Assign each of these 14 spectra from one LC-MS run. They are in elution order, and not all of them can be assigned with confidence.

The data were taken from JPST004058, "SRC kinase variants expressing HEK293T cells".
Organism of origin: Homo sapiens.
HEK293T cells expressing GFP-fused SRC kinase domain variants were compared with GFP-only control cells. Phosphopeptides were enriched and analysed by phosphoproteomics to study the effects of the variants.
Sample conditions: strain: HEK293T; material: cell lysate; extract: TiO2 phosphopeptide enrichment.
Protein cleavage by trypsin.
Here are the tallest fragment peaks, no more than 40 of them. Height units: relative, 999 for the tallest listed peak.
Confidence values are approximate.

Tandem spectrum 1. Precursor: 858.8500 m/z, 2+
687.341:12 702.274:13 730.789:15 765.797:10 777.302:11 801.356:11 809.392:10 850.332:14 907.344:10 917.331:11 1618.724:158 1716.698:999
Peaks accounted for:
ion	m/z
precursor+	1716.70
precursor-NH3++	850.33
b7+	687.34
y13++	765.80
Matches:
1. SVAGKEDNT(ph)DTDQEK - 30%
2. SVAGKEDNTDT(ph)DQEK - 25%
Measured neutral mass: 1715.685 Da

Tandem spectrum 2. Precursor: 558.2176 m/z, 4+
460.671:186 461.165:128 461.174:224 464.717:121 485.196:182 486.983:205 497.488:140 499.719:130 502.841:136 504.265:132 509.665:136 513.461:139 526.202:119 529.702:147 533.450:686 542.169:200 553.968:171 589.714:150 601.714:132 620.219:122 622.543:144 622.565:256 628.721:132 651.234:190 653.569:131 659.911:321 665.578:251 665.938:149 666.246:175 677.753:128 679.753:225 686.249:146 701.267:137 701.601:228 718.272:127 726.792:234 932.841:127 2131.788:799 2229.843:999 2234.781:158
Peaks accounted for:
ion	m/z
precursor+	2229.84
y16++++	533.45
y9++	628.72
b10++	677.75
y11-NH3++	718.27
y14++	932.84
b4+	526.20
Matches:
1. VHEC(cam)DHPVY(ph)HSC(cam)HSEEK - 90%
Monoisotopic mass: 2228.8405 Da
Precursor error: +0.4 ppm
Backbone bonds with an ion: 5 of 16
Protein match: Transcriptional repressor NF-X1 (NFX1, Q12986)
Species: Homo sapiens
Measured neutral mass: 2228.841 Da

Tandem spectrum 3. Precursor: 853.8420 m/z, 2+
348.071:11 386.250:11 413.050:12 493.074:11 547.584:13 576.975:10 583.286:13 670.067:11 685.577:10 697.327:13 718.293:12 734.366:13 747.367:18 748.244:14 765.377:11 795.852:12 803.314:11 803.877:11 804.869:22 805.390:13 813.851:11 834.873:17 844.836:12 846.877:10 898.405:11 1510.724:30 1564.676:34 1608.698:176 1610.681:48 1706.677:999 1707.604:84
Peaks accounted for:
ion	m/z
precursor+	1706.68
precursor-H3PO4++	804.87
y5-H2O+	583.29
precursor-H2O++	844.84
b3+	386.25
Matches:
1. RKTS(ph)QS(ph)EEEEAPR - 55%
Measured neutral mass: 1705.669 Da

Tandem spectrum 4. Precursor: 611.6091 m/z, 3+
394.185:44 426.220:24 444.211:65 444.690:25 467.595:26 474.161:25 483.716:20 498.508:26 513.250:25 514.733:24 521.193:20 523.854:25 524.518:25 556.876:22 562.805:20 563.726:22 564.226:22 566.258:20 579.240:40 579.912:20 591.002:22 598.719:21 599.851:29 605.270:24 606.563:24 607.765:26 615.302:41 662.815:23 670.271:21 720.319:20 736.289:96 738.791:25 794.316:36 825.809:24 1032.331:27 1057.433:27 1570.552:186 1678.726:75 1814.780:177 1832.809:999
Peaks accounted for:
ion	m/z
precursor+	1832.81
y13-NH3+	1678.73
b7++	444.21
b3+	394.19
b12++	794.32
y8-H2O+	1057.43
y11++	720.32
Matches:
1. HQQLHNETY(ph)QNNVK - 60%
Measured neutral mass: 1831.805 Da

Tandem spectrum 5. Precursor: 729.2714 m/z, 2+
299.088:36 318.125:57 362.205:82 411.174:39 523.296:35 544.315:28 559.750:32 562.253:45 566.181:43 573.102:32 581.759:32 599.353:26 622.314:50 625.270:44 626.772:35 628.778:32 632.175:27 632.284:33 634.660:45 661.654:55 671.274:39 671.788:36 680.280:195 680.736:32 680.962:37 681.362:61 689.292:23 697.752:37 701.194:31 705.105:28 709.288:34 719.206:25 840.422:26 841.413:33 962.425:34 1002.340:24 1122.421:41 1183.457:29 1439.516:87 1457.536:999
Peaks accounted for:
ion	m/z
precursor+	1457.54
precursor-H3PO4++	680.28
y3+	362.21
b3-H2O+	318.13
y5-NH3+	625.27
y9+	1122.42
b6-H2O+	701.19
y5-H3PO4+	544.32
b5+	632.18
b6+	719.21
Matches:
1. (pyro)-QSHS(ph)ESPS(ph)LQSK - 30%
2. (pyro)-QS(ph)HSESPS(ph)LQSK - 20%
3. (pyro)-QSHSES(ph)PS(ph)LQSK - 10%
4. (pyro)-QSHS(ph)ES(ph)PSLQSK - 10%
Measured neutral mass: 1456.528 Da

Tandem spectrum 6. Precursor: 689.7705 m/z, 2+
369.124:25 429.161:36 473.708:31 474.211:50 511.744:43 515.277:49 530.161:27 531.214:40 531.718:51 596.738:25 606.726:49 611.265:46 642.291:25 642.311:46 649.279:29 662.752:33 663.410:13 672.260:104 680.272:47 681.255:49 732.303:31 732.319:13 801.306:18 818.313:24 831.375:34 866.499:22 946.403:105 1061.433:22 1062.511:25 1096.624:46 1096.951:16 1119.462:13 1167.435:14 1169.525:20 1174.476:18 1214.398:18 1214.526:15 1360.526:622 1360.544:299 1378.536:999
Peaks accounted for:
ion	m/z
precursor+	1378.54
y7+	946.40
y8++ isotope	531.72
precursor-NH3++	681.26
y8++	531.21
y6+	831.38
y5+	732.30
y7++	473.71
b5-H2O+	530.16
y9++	596.74
y8+	1061.43
b10-H2O+	1214.40
y9-H2O+	1174.48
Matches:
1. EGMDDVY(ph)RADK - 90%
Monoisotopic mass: 1377.5272 Da
Precursor error: -0.5 ppm
Backbone bonds with an ion: 5 of 10
Protein match: Zinc finger protein 507 (ZNF507, Q8TCN5)
Species: Homo sapiens
Measured neutral mass: 1377.526 Da

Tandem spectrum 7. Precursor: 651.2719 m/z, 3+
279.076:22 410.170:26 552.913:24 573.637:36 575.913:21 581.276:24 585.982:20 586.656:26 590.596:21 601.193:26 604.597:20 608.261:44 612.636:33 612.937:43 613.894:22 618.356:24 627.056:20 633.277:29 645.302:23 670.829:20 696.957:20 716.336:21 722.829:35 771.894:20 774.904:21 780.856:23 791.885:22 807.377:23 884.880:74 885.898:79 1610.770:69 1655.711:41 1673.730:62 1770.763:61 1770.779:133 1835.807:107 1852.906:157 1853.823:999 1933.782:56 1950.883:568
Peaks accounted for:
ion	m/z
y15+	1770.78
y15++	885.90
y14+	1673.73
y14-H2O+	1655.71
y12++	722.83
b4-H3PO4+	410.17
b2+	279.08
Matches:
1. T(ph)PNDGSYEQHISHMQK - 60%
Measured neutral mass: 1950.794 Da

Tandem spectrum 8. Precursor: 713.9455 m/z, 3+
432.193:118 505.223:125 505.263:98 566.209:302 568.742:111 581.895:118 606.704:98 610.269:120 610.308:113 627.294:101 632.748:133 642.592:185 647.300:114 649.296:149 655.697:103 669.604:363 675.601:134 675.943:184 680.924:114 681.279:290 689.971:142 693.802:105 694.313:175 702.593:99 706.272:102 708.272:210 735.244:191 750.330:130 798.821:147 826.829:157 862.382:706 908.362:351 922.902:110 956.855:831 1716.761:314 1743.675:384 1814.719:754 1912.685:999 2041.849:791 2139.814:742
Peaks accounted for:
ion	m/z
y15+	1912.69
y15++	956.86
y15-H3PO4+	1814.72
precursor+	2139.81
y14-H3PO4+	1743.68
precursor-H3PO4+++	681.28
precursor-NH3+++	708.27
y11++	735.24
b14-H3PO4++	826.83
y4+	505.22
y16+++	680.92
Matches:
1. VQAMQIS(ph)S(ph)EKEEDDNEK - 90%
Monoisotopic mass: 2138.8116 Da
Precursor error: +1.4 ppm
Backbone bonds with an ion: 4 of 16
Protein match: Protein CDV3 homolog (CDV3, Q9UKY7)
Species: Homo sapiens
Measured neutral mass: 2138.815 Da

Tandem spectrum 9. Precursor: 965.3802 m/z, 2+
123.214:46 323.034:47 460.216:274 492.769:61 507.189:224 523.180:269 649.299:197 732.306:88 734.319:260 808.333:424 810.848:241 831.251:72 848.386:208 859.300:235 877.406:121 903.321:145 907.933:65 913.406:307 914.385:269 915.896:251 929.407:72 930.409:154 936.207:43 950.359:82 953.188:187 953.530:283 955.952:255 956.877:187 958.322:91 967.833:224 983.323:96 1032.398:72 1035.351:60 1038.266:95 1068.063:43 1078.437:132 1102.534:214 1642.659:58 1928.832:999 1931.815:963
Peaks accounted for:
ion	m/z
b4+	460.22
y13++	859.30
precursor-NH3++	956.88
y5+	732.31
y8+	1032.40
Matches:
1. VIC(cam)SDC(cam)YDNANIY(ph)SR - 75%
2. VIC(cam)SDC(cam)YDNANIYS(ph)R - 15%
Protein match: Leucine-rich repeats and immunoglobulin-like domains protein 2 (LRIG2, O94898)
Species: Homo sapiens
Measured neutral mass: 1928.746 Da

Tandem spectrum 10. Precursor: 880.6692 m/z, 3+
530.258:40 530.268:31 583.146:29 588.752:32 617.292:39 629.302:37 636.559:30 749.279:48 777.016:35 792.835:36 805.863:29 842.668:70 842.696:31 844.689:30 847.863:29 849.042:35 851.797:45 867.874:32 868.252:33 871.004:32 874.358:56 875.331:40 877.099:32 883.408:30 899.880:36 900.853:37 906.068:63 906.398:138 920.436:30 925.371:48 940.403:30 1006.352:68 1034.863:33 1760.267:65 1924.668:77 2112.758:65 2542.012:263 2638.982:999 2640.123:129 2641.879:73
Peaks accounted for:
ion	m/z
b17+	1924.67
b18++	1006.35
y6+	629.30
b19++	1034.86
Matches:
1. QDHPSSMGVY(ph)GQES(ph)GGFSGPGENR - 20%
2. QDHPS(ph)SMGVYGQES(ph)GGFSGPGENR - 10%
3. QDHPSS(ph)MGVYGQES(ph)GGFSGPGENR - 10%
Measured neutral mass: 2638.986 Da

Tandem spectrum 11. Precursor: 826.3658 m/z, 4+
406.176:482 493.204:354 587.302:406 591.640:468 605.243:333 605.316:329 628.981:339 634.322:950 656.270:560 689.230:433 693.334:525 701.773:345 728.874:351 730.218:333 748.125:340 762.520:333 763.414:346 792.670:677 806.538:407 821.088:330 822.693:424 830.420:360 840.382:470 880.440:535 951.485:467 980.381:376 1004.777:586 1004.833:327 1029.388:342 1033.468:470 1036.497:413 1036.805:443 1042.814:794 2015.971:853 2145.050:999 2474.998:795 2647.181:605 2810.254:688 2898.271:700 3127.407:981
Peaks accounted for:
ion	m/z
b21+	2145.05
b19+++	634.32
b20+	2015.97
b26+	2810.25
b25+	2647.18
y6+	656.27
b6+	693.33
y4+	406.18
y5+	493.20
y9+	1029.39
Matches:
1. KKS(ph)PATPQAKPDGVTATAADEEEDEYSGGLC(cam) - 55%
2. KKSPAT(ph)PQAKPDGVTATAADEEEDEYSGGLC(cam) - 30%
Protein match: Gamma-soluble NSF attachment protein (NAPG, Q99747)
Species: Homo sapiens
Measured neutral mass: 3301.434 Da

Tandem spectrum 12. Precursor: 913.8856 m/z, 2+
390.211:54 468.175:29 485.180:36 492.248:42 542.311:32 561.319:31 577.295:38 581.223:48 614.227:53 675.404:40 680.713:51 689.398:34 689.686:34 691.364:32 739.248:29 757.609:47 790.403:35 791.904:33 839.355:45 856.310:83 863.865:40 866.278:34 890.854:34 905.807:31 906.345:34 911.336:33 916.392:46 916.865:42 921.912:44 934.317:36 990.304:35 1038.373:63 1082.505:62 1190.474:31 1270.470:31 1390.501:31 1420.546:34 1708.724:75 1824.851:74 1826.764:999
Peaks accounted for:
ion	m/z
precursor+	1826.76
b6-H2O+	856.31
y9+	1082.51
y3+	390.21
b4+	614.23
b3+	485.18
y7+	790.40
b11-NH3+	1420.55
y5-H2O+	542.31
Matches:
1. IQY(ph)EMEYTEGISQR - 90%
Monoisotopic mass: 1825.7594 Da
Precursor error: -1.5 ppm
Backbone bonds with an ion: 5 of 13
Protein match: Mitochondrial fission factor (MFF, Q9GZY8)
Species: Homo sapiens
Measured neutral mass: 1825.757 Da

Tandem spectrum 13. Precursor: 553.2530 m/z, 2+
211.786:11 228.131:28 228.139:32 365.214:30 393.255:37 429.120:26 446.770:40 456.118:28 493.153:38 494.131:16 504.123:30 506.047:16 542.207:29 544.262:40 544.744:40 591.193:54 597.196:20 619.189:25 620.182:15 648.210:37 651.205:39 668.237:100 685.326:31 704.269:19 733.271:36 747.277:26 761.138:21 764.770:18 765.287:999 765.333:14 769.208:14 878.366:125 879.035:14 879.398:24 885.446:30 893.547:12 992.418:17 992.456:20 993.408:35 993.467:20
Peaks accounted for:
ion	m/z
y5+	765.29
y6+	878.37
y4+	668.24
precursor-NH3++	544.74
y4-NH3+	651.21
b2+	228.13
int PDY(ph)	456.12
y5-H2O+	747.28
y7+	992.42
Matches:
1. LNLPDY(ph)YK - 65%
2. LNLPDYY(ph)K - 35%
Protein match: Bromodomain-containing protein 4 (BRD4, O60885)
Species: Homo sapiens
Measured neutral mass: 1104.491 Da

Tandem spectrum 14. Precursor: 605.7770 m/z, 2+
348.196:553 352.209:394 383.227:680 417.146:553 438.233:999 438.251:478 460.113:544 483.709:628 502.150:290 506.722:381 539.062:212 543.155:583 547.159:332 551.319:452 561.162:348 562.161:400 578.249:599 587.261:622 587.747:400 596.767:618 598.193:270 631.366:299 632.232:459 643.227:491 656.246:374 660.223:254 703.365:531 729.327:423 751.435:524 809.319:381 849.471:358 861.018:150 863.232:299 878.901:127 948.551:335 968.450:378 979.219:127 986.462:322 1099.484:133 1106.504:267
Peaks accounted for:
ion	m/z
y4+	438.23
precursor-H2O++	596.77
b4-H2O+	543.16
b3+	460.11
y7+	751.44
a5+	632.23
y5+	551.32
b4+	561.16
b5+	660.22
Matches:
1. SY(ph)ETVLSFGK - 85%
Monoisotopic mass: 1209.5319 Da
Precursor error: +6.3 ppm
Backbone bonds with an ion: 4 of 9
Protein match: Receptor expression-enhancing protein 4 (REEP4, Q9H6H4)
Species: Homo sapiens
Measured neutral mass: 1209.539 Da